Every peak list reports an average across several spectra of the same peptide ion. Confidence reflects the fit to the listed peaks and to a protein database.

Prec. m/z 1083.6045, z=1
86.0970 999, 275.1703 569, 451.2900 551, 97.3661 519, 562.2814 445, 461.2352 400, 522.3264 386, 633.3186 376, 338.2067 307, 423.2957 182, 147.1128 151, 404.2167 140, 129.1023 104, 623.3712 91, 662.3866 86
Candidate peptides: {"Q[Gln->pyro-Glu]IIIATGEGAK": 0.99}
PTMs: cyclisation to pyroglutamate on Q1
Calculated monoisotopic mass: 1082.5972 Da
Matched intensity: 90%
Cleavages seen: 7 of 10
Taxon: Escherichia coli
Stretches of unproven order: Q1-I3, G9-A10
Marked peaks:
86.0970: imm L/I
275.1703: y3
451.2900: b4
562.2814: y6
461.2352: y5
522.3264: b5
633.3186: y7
338.2067: b3
423.2957: a4
147.1128: y1
404.2167: y4
129.1023: y1-H2O
623.3712: b6
662.3866: b7-H2O

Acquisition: This one is from Escherichia coli. Note that fragmentation was by HCD.